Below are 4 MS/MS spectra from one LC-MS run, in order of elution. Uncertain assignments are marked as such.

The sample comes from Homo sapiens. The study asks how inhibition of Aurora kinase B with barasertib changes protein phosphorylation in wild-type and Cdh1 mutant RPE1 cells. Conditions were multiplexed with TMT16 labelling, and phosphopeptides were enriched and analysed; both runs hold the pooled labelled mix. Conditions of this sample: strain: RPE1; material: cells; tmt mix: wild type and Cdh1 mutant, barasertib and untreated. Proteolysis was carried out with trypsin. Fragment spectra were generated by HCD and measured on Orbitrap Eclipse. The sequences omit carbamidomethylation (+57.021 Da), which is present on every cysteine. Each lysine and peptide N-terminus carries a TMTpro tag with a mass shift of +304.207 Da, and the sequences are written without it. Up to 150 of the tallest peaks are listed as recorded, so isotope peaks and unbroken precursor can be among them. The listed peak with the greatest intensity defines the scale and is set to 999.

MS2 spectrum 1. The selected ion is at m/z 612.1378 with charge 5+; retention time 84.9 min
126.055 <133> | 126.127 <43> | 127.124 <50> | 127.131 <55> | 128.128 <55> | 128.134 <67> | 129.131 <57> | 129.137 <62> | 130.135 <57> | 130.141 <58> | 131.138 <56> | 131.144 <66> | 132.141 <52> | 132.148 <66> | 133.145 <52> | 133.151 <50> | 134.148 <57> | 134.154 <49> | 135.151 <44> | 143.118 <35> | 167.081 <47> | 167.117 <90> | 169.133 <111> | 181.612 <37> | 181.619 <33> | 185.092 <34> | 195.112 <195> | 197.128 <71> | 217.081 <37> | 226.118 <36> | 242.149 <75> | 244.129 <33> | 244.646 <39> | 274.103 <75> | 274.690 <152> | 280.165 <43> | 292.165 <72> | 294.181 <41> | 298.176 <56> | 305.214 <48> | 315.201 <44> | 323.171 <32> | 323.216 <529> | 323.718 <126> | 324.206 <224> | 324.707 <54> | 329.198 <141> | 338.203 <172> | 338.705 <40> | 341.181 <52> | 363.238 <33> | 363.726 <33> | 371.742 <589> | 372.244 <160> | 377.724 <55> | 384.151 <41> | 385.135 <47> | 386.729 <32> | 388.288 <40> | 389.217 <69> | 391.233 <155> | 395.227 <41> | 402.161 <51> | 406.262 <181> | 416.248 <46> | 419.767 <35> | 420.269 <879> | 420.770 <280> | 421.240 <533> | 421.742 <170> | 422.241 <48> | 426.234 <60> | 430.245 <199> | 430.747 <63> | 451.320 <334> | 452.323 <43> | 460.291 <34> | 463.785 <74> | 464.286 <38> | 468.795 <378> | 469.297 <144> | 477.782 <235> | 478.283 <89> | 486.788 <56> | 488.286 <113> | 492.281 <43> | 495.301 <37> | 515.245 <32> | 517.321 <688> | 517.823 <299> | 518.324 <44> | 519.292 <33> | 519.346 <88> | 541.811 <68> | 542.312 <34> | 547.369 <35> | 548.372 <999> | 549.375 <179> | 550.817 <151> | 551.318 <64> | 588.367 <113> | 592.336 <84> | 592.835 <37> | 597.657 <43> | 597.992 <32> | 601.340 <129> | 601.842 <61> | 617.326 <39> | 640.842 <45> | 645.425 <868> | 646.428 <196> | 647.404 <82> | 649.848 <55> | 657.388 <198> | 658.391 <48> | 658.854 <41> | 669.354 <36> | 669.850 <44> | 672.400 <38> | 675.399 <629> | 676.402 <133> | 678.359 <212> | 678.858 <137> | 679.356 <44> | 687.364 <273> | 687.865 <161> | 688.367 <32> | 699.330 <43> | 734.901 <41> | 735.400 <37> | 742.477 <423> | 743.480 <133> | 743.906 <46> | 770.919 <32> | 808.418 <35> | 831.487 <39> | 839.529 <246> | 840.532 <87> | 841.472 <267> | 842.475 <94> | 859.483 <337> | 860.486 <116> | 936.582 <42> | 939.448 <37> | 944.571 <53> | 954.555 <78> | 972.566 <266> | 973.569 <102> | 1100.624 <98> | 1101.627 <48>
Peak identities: 451.320 is y1 +K, 548.372 is y2 +P, 274.690 is y2^2, 645.425 is y3 +P, 323.216 is y3^2, 742.477 is y4 +P, 371.742 is y4^2, 839.529 is y5 +P, 420.269 is y5^2, 936.582 is y6 +P, 468.795 is y6^2, 517.321 is y7^2 +P, 406.262 is b1 +T, 519.346 is b2 +L, 657.388 is y10-NH3^2, 588.367 is b3-H2O, 675.399 is b4-H3PO4, 859.483 is b6-H3PO4, 939.448 is b6-H2O, 972.566 is b7-H3PO4, 1100.624 is b8-H3PO4, 167.081 is internal-PS-H2O, 167.117 is internal-PP-CO, 169.133 is internal-PV-CO, 185.092 is internal-PS, 195.112 is internal-PP, 197.128 is internal-PV, 217.081 is internal-TD, 226.118 is internal-AAT-H2O, 242.149 is internal-LQ, 244.129 is internal-AAT, 274.103 is internal-TDG, 280.165 is internal-PSL-H2O, 292.165 is internal-PPP, 294.181 is internal-PVP, 298.176 is internal-PSL, 341.181 is internal-AATP, 389.217 is internal-PPPP, 391.233 is internal-PVPP, 395.227 is internal-TPVP, 402.161 is internal-QTDG, 426.234 is internal-PSLQ, 488.286 is internal-PVPPP, 305.214 is intact tag, 126.127 is tag reporter, 127.124 is tag reporter, 127.131 is tag reporter, 128.128 is tag reporter, 128.134 is tag reporter, 129.131 is tag reporter, 129.137 is tag reporter, 130.135 is tag reporter, 130.141 is tag reporter, 131.138 is tag reporter, 131.144 is tag reporter, 132.141 is tag reporter, 132.148 is tag reporter, 133.145 is tag reporter, 133.151 is tag reporter, 134.148 is tag reporter, 134.154 is tag reporter, 135.151 is tag reporter, 323.718 is y3^2 iso1, 372.244 is y4^2 iso1, 420.770 is y5^2 iso1, 452.323 is y1 iso1, 469.297 is y6^2 iso1, 517.823 is y7^2 iso1, 518.324 is y7^2 iso2, 549.375 is y2 iso1, 646.428 is y3 iso1, 676.402 is b4-H3PO4 iso1, 743.480 is y4 iso1, 840.532 is y5 iso1, 860.486 is b6-H3PO4 iso1, 973.569 is b7-H3PO4 iso1, 1101.627 is b8-H3PO4 iso1
Candidate sequences: {"TLSS[Phospho]PSLQTDGIAATPVPPPPPPK": "weak", "TLS[Phospho]SPSLQTDGIAATPVPPPPPPK": "weak"}
These differ only in where the modification sits.

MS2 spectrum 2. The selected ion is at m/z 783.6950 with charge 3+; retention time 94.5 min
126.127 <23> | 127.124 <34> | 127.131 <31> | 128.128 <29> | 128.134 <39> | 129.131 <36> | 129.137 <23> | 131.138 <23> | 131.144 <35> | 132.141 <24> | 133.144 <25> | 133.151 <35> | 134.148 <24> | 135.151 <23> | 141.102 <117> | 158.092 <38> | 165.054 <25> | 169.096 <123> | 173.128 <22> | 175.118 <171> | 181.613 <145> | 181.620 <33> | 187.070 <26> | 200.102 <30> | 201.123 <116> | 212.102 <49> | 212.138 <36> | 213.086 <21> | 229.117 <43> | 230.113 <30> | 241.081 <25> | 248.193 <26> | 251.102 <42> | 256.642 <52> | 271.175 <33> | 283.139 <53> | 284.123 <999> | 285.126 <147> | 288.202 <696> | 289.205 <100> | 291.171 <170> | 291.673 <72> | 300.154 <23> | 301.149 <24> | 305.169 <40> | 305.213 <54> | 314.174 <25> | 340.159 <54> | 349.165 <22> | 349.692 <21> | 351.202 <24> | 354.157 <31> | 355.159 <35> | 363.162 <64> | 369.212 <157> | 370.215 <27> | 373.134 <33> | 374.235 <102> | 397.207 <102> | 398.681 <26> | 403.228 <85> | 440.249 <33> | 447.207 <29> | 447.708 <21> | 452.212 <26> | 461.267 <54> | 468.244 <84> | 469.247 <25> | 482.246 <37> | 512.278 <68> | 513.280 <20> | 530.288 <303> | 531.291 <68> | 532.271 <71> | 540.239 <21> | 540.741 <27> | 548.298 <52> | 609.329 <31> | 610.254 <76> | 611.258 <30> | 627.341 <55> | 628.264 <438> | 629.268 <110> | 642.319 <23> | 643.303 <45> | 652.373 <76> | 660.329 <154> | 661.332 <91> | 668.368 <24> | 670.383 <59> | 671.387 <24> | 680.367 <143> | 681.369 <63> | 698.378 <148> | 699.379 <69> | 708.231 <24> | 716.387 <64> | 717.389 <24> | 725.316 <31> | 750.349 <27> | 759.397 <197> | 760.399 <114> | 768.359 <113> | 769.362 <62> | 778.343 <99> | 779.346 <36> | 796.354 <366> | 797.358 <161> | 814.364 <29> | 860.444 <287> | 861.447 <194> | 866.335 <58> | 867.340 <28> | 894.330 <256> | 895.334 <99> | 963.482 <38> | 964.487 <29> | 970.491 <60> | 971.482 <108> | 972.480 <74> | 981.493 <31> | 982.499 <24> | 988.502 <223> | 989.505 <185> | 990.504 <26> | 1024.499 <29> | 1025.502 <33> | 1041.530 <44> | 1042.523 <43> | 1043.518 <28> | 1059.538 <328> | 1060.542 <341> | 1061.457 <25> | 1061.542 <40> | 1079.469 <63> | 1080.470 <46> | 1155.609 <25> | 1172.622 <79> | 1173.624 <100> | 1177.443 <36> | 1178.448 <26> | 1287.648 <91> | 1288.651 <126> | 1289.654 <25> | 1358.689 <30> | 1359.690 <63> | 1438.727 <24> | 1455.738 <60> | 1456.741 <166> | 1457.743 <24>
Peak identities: 175.118 is y1 +R, 288.202 is y2 +L, 403.228 is y3 +D, 532.271 is y4 +E, 660.329 is y5 +Q, 759.397 is y6 +V, 860.444 is y7 +T, 988.502 is y8 +Q, 1059.538 is y9 +A, 1172.622 is y10 +I, 1287.648 is y11 +D, 1358.689 is y12 +A, 1455.738 is y13 +P, 894.330 is b5, 1177.443 is b8 +PAD, 158.092 is y1-NH3, 271.175 is y2-NH3, 642.319 is y5-H2O, 643.303 is y5-NH3, 970.491 is y8-H2O, 971.482 is y8-NH3, 1041.530 is y9-H2O, 461.267 is b2-H3PO4, 628.264 is b3-H3PO4, 708.231 is b3-H2O, 725.316 is b4-H3PO4, 796.354 is b5-H3PO4, 1079.469 is b8-H3PO4, 866.335 is a5, 141.102 is internal-PA-CO, 169.096 is internal-PA, 173.128 is internal-TV-CO, 187.070 is internal-AD, 200.102 is internal-AQ, 201.123 is internal-TV, 212.102 is internal-QT-H2O, 229.117 is internal-DI, 230.113 is internal-QT, 283.139 is internal-AQT-H2O, 284.123 is internal-PAD, 300.154 is internal-ADI, 301.149 is internal-AQT, 355.159 is internal-APAD, 373.134 is internal-QED, 397.207 is internal-PADI, 452.212 is internal-PAPAD, 468.244 is internal-PADIA, 305.213 is intact tag, 126.127 is tag reporter, 127.124 is tag reporter, 127.131 is tag reporter, 128.128 is tag reporter, 128.134 is tag reporter, 129.131 is tag reporter, 129.137 is tag reporter, 131.138 is tag reporter, 131.144 is tag reporter, 132.141 is tag reporter, 133.144 is tag reporter, 133.151 is tag reporter, 134.148 is tag reporter, 135.151 is tag reporter, 285.126 is internal-PAD iso1, 289.205 is y2 iso1, 469.247 is internal-PADIA iso1, 629.268 is b3-H3PO4 iso1, 661.332 is y5 iso1, 760.399 is y6 iso1, 797.358 is b5-H3PO4 iso1, 861.447 is y7 iso1, 867.340 is a5 iso1, 895.334 is b5 iso1, 972.480 is y8-NH3 iso1, 989.505 is y8 iso1, 990.504 is y8 iso2, 1060.542 is y9 iso1, 1061.542 is y9 iso2, 1080.470 is b8-H3PO4 iso1, 1173.624 is y10 iso1, 1178.448 is b8 iso1, 1288.651 is y11 iso1, 1289.654 is y11 iso2
Candidate sequences: {"S[Phospho]SS[Phospho]PAPADIAQTVQEDLR": "moderate", "SS[Phospho]S[Phospho]PAPADIAQTVQEDLR": "very weak"}
These differ only in where the modification sits.

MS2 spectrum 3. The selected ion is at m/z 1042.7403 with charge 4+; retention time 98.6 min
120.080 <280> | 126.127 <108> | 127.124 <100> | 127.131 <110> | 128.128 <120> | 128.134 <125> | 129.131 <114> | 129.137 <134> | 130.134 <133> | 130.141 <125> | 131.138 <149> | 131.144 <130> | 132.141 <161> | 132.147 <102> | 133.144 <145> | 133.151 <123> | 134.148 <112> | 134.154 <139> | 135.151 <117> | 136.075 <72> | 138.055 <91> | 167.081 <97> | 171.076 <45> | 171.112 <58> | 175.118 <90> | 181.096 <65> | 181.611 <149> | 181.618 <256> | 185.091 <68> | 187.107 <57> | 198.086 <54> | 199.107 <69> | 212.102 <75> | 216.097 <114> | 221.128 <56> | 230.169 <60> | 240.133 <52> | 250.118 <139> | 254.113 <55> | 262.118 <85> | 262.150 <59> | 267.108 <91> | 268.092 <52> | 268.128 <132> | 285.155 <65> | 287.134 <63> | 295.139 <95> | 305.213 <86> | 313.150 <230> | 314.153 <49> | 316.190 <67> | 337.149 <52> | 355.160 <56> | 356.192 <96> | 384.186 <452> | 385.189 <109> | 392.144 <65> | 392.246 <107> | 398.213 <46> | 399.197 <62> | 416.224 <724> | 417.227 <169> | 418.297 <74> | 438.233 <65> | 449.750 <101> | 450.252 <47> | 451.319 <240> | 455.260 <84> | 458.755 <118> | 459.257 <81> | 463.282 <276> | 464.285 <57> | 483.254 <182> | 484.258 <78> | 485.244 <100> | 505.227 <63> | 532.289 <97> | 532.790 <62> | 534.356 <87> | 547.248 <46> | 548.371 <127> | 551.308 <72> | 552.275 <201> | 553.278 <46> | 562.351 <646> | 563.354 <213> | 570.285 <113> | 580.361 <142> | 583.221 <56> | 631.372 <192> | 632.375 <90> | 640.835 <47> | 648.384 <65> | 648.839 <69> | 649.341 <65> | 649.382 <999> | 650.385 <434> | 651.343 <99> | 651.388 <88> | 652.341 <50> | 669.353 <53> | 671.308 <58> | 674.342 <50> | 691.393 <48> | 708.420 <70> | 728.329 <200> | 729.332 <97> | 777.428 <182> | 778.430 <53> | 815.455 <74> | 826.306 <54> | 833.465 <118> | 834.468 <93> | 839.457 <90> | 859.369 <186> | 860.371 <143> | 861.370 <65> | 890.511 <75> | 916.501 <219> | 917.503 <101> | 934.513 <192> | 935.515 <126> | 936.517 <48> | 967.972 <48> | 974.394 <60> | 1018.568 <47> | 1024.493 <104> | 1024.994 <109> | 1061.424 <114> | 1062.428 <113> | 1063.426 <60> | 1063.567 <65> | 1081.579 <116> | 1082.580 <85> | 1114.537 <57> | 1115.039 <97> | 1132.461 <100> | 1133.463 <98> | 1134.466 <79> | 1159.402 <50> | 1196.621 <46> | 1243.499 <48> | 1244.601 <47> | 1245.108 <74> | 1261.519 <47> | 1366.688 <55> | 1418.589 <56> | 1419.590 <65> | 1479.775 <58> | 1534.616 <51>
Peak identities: 175.118 is y1 +R, 262.150 is y2 +S, 416.224 is y4 +PG, 583.221 is y5 +S[Phospho], 826.306 is y8 +GGE, 1159.402 is y11 +SDM, 392.246 is b1 +S, 463.282 is b2 +A, 562.351 is b3 +V, 649.382 is b4 +S, 833.465 is b6 +PS, 934.513 is b7 +T, 1081.579 is b8 +F, 398.213 is y4-H2O, 399.197 is y4-NH3, 485.244 is y5-H3PO4, 671.308 is y7-H3PO4, 728.329 is y8-H3PO4, 859.369 is y9-H3PO4, 974.394 is y10-H3PO4, 1061.424 is y11-H3PO4, 1132.461 is y12-H3PO4, 1418.589 is y15-H3PO4, 631.372 is b4-H2O, 815.455 is b6-H2O, 916.501 is b7-H2O, 1063.567 is b8-H2O, 1366.688 is b11-NH3, 534.356 is a3, 167.081 is internal-SP-H2O, 171.112 is internal-AV, 181.096 is internal-PT-H2O, 185.091 is internal-SP, 187.107 is internal-VS, 198.086 is internal-NT-H2O, 199.107 is internal-PT, 216.097 is internal-NT, 262.118 is internal-FN, 285.155 is internal-NAV, 287.134 is internal-TNA, 295.139 is internal-PTN-H2O, 313.150 is internal-PTN, 384.186 is internal-PTNA, 483.254 is internal-PTNAV, 547.248 is internal-PSTFN, 570.285 is internal-PTNAVS, 120.080 is imm(F), 305.213 is intact tag, 126.127 is tag reporter, 127.124 is tag reporter, 127.131 is tag reporter, 128.128 is tag reporter, 128.134 is tag reporter, 129.131 is tag reporter, 129.137 is tag reporter, 130.134 is tag reporter, 130.141 is tag reporter, 131.138 is tag reporter, 131.144 is tag reporter, 132.141 is tag reporter, 132.147 is tag reporter, 133.144 is tag reporter, 133.151 is tag reporter, 134.148 is tag reporter, 134.154 is tag reporter, 135.151 is tag reporter, 314.153 is internal-PTN iso1, 385.189 is internal-PTNA iso1, 417.227 is y4 iso1, 464.285 is b2 iso1, 484.258 is internal-PTNAV iso1, 563.354 is b3 iso1, 632.375 is b4-H2O iso1, 650.385 is b4 iso1, 651.388 is b4 iso2, 729.332 is y8-H3PO4 iso1, 834.468 is b6 iso1, 860.371 is y9-H3PO4 iso1, 861.370 is y9-H3PO4 iso2, 917.503 is b7-H2O iso1, 935.515 is b7 iso1, 936.517 is b7 iso2, 1062.428 is y11-H3PO4 iso1, 1063.426 is y11-H3PO4 iso2, 1082.580 is b8 iso1, 1133.463 is y12-H3PO4 iso1, 1134.466 is y12-H3PO4 iso2, 1419.590 is y15-H3PO4 iso1
Candidate sequences: {"SAVSPSTFNTSIPTNAVSVVSSVDSAQASDMGGES[Phospho]PGSR": "strong"}

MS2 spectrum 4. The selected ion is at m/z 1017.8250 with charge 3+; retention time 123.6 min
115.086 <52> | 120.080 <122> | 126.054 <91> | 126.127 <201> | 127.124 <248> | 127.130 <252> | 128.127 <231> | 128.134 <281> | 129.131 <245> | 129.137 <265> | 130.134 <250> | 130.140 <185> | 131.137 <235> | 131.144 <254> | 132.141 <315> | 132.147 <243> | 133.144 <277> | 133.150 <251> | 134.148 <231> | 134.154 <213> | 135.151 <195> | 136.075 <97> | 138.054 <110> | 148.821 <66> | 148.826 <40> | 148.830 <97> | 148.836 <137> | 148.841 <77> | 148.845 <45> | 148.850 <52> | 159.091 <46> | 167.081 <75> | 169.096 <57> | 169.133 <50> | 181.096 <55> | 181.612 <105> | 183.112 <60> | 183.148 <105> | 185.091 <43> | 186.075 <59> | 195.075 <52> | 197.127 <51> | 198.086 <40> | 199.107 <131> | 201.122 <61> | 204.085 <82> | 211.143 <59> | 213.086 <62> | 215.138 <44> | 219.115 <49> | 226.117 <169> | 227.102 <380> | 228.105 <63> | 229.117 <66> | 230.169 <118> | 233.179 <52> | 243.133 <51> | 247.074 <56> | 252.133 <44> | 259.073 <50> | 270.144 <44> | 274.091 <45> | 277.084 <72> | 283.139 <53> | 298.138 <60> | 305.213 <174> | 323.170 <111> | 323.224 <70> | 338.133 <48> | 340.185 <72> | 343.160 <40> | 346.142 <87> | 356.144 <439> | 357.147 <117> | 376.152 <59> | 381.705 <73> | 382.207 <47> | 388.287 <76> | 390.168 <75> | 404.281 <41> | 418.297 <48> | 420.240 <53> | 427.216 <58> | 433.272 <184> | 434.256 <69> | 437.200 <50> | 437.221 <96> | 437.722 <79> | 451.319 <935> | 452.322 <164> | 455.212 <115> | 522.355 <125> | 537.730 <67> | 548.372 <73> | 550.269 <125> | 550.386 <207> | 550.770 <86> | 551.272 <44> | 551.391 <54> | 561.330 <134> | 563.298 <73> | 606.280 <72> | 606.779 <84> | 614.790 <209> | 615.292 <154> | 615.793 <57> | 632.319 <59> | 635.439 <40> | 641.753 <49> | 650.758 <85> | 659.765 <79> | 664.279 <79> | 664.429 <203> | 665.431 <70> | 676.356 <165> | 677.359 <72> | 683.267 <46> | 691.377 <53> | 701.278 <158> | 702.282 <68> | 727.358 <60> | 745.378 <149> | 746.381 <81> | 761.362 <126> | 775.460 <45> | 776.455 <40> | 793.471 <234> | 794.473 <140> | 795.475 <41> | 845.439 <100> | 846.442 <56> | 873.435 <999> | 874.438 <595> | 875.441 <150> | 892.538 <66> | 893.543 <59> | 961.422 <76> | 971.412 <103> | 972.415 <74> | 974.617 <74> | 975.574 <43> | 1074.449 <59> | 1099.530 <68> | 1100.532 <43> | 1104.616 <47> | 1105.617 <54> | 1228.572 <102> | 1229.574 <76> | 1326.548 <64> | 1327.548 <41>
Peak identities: 451.319 is y1 +K, 550.386 is y2 +V, 664.429 is y3 +N, 793.471 is y4 +E, 892.538 is y5 +V, 433.272 is b1 +Q, 561.330 is b2 +Q, 676.356 is b3 +D, 971.412 is b5 +S[Phospho]Q, 1326.548 is b8 +PEE, 775.460 is y4-H2O, 975.574 is y6-CH4SO, 1104.616 is y7-CH4SO, 745.378 is b4-H3PO4, 873.435 is b5-H3PO4, 1099.530 is b7-H3PO4, 1228.572 is b8-H3PO4, 338.133 is internal-PEE-H2O, 343.160 is internal-VEN, 346.142 is internal-VMD, 356.144 is internal-PEE, 376.152 is internal-EM[Oxidation]V, 390.168 is internal-LEM[Oxidation], 455.212 is internal-PEEV, 701.278 is internal-PEEVMD, 305.213 is intact tag, 126.127 is tag reporter, 127.124 is tag reporter, 127.130 is tag reporter, 128.127 is tag reporter, 128.134 is tag reporter, 129.131 is tag reporter, 129.137 is tag reporter, 130.134 is tag reporter, 130.140 is tag reporter, 131.137 is tag reporter, 131.144 is tag reporter, 132.141 is tag reporter, 132.147 is tag reporter, 133.144 is tag reporter, 133.150 is tag reporter, 134.148 is tag reporter, 134.154 is tag reporter, 135.151 is tag reporter, 357.147 is internal-PEE iso1, 452.322 is y1 iso1, 551.391 is y2 iso1, 665.431 is y3 iso1, 677.359 is b3 iso1, 702.282 is internal-PEEVMD iso1, 746.381 is b4-H3PO4 iso1, 794.473 is y4 iso1, 795.475 is y4 iso2, 874.438 is b5-H3PO4 iso1, 875.441 is b5-H3PO4 iso2, 893.543 is y5 iso1, 972.415 is b5 iso1, 1100.532 is b7-H3PO4 iso1, 1105.617 is y7-CH4SO iso1, 1229.574 is b8-H3PO4 iso1, 1327.548 is b8 iso1
Candidate sequences: {"QQDS[Phospho]QPEEVMDVLEM[Oxidation]VENVK": "weak", "QQDS[Phospho]QPEEVM[Oxidation]DVLEMVENVK": "weak"}
These differ only in where the modification sits.